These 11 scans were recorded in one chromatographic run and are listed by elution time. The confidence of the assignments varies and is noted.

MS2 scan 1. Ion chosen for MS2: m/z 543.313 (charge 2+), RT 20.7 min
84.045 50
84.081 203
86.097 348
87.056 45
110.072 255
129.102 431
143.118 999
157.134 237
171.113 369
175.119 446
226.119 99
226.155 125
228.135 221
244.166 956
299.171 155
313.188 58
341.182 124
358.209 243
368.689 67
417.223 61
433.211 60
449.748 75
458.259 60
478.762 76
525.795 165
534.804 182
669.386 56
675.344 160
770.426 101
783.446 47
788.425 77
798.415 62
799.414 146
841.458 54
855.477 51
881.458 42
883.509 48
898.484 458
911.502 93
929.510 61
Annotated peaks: 175.119 -> y1+; 417.223 -> y3+; 458.259 -> y8++; 171.113 -> b2+; 228.135 -> b3+; 299.171 -> b4+; 783.446 -> b8+; 911.502 -> b9+; 669.386 -> y5-NH3+; 770.426 -> y6-NH3+; 841.458 -> y7-NH3+; 898.484 -> y8-NH3+; 449.748 -> y8-NH3++; 143.118 -> a2+; 883.509 -> a9+; 534.804 -> precursor-NH3++; 84.045 -> imm Q-NH3; 86.097 -> imm L/I; 87.056 -> imm N
Top candidate: AVGATRLNQR (0.99)
Elemental formula: C44H80N18O14; Species: Mus musculus; Order not fixed by the main ion series: A1-V2, T5-L7

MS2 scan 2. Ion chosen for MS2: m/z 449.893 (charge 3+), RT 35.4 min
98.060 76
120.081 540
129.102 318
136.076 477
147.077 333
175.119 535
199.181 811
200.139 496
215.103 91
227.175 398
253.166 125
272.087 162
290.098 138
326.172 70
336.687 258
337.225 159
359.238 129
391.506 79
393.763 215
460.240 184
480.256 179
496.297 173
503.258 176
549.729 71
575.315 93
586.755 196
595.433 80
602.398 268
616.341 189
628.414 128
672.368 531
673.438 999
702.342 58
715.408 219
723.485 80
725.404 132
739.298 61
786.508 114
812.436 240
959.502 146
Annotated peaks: 175.119 -> y1+; 359.238 -> y3+; 496.297 -> y4+; 725.404 -> y6+; 812.436 -> y7+; 959.502 -> y8+; 480.256 -> y8++; 290.098 -> b3+; 272.087 -> b3-H2O+; 147.077 -> a2+; 120.081 -> imm F
Top candidate: SSDVFSTQHALR (0.99)
Elemental formula: C57H90N18O20; Species: Mus musculus; Order not fixed by the main ion series: S1-D3, T7-Q8, A10-L11

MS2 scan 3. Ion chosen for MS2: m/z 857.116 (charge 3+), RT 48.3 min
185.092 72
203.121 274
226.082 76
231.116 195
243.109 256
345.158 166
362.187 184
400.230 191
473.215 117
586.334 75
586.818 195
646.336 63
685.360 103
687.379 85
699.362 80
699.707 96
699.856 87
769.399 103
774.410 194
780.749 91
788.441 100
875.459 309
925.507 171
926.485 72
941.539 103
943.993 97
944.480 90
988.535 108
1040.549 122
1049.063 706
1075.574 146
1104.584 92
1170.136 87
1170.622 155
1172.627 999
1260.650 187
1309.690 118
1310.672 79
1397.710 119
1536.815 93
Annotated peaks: 400.230 -> y3+; 586.334 -> y5+; 687.379 -> y6+; 774.410 -> y7+; 875.459 -> y8+; 988.535 -> y9+; 1075.574 -> y10+; 1172.627 -> y11+; 586.818 -> y11++; 1309.690 -> y12+; 1536.815 -> y14+; 943.993 -> y17++; 1049.063 -> y19++; 231.116 -> b2+; 345.158 -> b3+; 473.215 -> b4+; 1260.650 -> b11+; 1397.710 -> b12+; 699.362 -> b12++; 646.336 -> y12-H2O++; 1040.549 -> y19-NH3++; 1104.584 -> y20-NH3++; 203.121 -> a2+; 185.092 -> internal-PS; 243.109 -> internal-NQ
Top candidate: VMNQPLNHVNLHPSITSTSVPQR (0.99)
Elemental formula: C110H181N35O34S; Species: Mus musculus; Order not fixed by the main ion series: V1-M2, P5-L6, N7-V9, N10-L11, S19-V20, P21-R23

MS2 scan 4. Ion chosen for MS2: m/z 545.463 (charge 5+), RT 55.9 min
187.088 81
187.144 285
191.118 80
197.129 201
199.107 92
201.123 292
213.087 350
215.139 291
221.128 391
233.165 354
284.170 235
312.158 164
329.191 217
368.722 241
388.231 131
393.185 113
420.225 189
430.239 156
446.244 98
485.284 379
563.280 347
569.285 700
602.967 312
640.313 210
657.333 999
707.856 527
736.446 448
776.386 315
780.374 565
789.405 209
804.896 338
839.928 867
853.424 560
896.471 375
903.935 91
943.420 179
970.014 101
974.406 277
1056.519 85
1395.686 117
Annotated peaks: 329.191 -> y3+; 430.239 -> y4+; 657.333 -> y11++; 707.856 -> y12++; 776.386 -> y13++; 804.896 -> y14++; 853.424 -> y15++; 569.285 -> y15+++; 602.967 -> y16+++; 201.123 -> b2+; 393.185 -> internal-TPGH
Top candidate: LSSWDQAETPGHTPSLRWDETPGR (0.90)
Elemental formula: C118H175N35O40; Species: Mus musculus; Order not fixed by the main ion series: L1-S2, S3-E8, P14-E20, P22-R24

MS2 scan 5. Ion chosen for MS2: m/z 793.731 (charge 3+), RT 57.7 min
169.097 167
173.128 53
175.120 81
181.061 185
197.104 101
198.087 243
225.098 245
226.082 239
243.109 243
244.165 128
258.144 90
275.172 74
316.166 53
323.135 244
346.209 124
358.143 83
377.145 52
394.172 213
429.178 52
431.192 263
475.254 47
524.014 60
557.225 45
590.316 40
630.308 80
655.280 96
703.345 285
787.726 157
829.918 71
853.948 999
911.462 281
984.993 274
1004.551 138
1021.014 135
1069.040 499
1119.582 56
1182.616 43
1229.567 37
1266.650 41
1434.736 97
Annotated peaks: 275.172 -> y2+; 346.209 -> y3+; 475.254 -> y4+; 703.345 -> y6+; 1182.616 -> y11+; 853.948 -> y16++; 911.462 -> y17++; 984.993 -> y18++; 1069.040 -> y20++; 243.109 -> b2+; 258.144 -> y2-NH3+; 225.098 -> b2-H2O+; 226.082 -> b2-NH3+; 323.135 -> b3-NH3+; 394.172 -> b4-NH3+; 655.280 -> b6-H2O+; 829.918 -> b16-H2O++; 787.726 -> precursor-H2O+++; 169.097 -> internal-PA; 316.166 -> internal-PAF; 358.143 -> internal-PME; 429.178 -> internal-PMEA; 431.192 -> internal-PAFD
Top candidate: QNPAFDPAEARPTPALPMEAQK (0.90)
Elemental formula: C104H163N29O33S; Species: Mus musculus; Order not fixed by the main ion series: Q1-N2, P3-A4, P7-R11, P12-L16, P17-M18, Q21-K22

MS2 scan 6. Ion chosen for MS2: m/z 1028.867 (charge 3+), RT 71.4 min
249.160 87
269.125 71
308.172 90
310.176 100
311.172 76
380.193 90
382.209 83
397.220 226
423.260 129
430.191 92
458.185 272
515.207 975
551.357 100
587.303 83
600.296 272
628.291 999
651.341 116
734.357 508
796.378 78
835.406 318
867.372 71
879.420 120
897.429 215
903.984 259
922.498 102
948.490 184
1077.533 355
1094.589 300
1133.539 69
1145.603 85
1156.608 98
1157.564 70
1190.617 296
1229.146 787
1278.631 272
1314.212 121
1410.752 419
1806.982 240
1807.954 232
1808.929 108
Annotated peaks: 310.176 -> y2+; 423.260 -> y3+; 551.357 -> y4+; 1410.752 -> y11+; 903.984 -> y15++; 1094.589 -> y20++; 1229.146 -> y23++; 1314.212 -> y25++; 458.185 -> b3+; 515.207 -> b4+; 628.291 -> b5+; 796.378 -> b7+; 897.429 -> b8+; 1278.631 -> b13+; 879.420 -> b8-H2O+; 430.191 -> a3+; 600.296 -> a5+; 269.125 -> internal-PGN; 308.172 -> internal-HGI; 311.172 -> internal-PGVG; 382.209 -> internal-PGVGA; 397.220 -> internal-PGNK
Top candidate: [Acetyl]-MFHGIPATPGVGAPGNKPELYEEVKLYK (0.90)
Elemental formula: C143H218N34O40S; Species: Mus musculus; Order not fixed by the main ion series: M1-H3, P6-A7, P9-A13, P14-K17, P18-V24, Y27-K28

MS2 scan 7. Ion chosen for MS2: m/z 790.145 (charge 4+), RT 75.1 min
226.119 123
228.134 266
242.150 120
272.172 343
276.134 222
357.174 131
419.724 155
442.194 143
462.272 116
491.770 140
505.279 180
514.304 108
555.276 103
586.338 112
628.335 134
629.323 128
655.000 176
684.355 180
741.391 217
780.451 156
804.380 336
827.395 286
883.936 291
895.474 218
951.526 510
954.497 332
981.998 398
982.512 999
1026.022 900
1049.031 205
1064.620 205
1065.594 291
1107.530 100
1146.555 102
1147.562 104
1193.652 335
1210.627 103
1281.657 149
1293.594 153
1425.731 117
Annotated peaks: 272.172 -> y2+; 514.304 -> y4+; 629.323 -> y5+; 491.770 -> y8++; 1210.627 -> y10+; 1425.731 -> y12+; 1026.022 -> y18++; 684.355 -> y18+++; 228.134 -> b2+; 357.174 -> b3+; 1107.530 -> b10+; 442.194 -> internal-PSQE; 555.276 -> internal-PSQEL
Top candidate: NLESSTSFQIPSQELASQIDPQKDIEPR (0.90)
Elemental formula: C135H217N37O50; Species: Mus musculus; Order not fixed by the main ion series: N1-L2, S4-I10, P11-A16, S17-Q18, I19-D20, P21-K23, I25-E26, P27-R28

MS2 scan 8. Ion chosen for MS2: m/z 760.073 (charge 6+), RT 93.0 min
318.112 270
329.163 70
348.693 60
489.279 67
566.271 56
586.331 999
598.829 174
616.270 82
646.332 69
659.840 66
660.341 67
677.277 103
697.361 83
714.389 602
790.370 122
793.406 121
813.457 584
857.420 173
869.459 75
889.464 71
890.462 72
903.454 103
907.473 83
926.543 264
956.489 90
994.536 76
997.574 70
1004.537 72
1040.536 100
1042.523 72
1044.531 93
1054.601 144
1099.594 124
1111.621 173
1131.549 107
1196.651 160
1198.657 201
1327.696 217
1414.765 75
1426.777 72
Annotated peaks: 889.464 -> y7+; 1099.594 -> y9+; 1196.651 -> y10+; 598.829 -> y10++; 1414.765 -> y12+; 907.473 -> b8+; 1004.537 -> b9+; 646.332 -> b6-NH3+; 793.406 -> b7-NH3+; 890.462 -> b8-NH3+; 1044.531 -> b10-NH3+; 659.840 -> b12-H2O++; 660.341 -> b12-NH3++
Top candidate: QANLVHFPPGFQPIPCKPLFFDLALNHVAFPPLEDKLEQK (0.60); or another sequence or form (0.40)

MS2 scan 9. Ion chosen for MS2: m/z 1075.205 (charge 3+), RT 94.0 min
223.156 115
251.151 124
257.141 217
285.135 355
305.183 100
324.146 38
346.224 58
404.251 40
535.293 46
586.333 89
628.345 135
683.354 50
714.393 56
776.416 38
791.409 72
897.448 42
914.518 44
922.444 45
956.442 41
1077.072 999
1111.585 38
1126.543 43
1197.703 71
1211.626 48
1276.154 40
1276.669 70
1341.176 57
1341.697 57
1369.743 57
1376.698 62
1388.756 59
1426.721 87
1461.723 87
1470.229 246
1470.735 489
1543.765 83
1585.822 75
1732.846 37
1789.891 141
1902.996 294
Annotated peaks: 305.183 -> y3+; 404.251 -> y4+; 535.293 -> y5+; 1111.585 -> y18++; 1211.626 -> y20++; 1276.154 -> y21++; 1426.721 -> y24++; 1470.229 -> y25++; 1543.765 -> y26++; 285.135 -> b2+; 1461.723 -> y25-NH3++; 257.141 -> a2+; 1470.735 -> y25++ iso1
Top candidate: HFSTAEETVQEEEKEIYRQLLQMVTGK (0.90)
Elemental formula: C140H223N37O48S; Species: Mus musculus; Order not fixed by the main ion series: T4-E6, T8-V9, Q10-Q22, T25-K27

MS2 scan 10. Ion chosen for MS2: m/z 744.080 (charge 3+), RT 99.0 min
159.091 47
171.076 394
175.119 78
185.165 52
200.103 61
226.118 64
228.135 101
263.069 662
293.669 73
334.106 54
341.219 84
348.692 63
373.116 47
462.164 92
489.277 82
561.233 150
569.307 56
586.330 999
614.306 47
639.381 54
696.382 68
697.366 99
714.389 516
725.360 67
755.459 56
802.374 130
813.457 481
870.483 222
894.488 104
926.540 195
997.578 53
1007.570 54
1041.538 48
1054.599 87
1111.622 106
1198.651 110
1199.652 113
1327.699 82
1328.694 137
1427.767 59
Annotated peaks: no assignments
Top candidate: no reliable match

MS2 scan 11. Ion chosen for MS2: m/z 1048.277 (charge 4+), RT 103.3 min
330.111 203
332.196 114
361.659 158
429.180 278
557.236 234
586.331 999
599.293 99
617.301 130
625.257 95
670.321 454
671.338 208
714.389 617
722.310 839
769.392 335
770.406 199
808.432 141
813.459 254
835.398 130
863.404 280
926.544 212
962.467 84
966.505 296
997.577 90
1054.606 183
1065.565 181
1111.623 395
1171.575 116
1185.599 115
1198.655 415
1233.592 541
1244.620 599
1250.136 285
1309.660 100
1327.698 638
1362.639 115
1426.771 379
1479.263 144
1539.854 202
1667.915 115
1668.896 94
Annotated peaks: 599.293 -> y4+; 863.404 -> y6+; 962.467 -> y7+; 1233.592 -> y10+; 617.301 -> y10++; 1362.639 -> y11+; 332.196 -> b3+; 1479.263 -> b26++; 1426.771 -> b13-H2O+
Top candidate: ALFQPLTPGSREFEDVLNILHSSYLEPSSVTYFNYR (0.60); or another sequence or form (0.40)

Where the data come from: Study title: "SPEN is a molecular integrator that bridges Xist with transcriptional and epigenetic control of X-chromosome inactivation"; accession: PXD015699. The sample was sourced from Mus musculus. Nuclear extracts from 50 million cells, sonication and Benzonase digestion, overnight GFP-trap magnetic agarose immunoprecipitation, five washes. The digest was prepared with trypsin. Fragmentation by HCD; spectra measured on Q Exactive HF-X.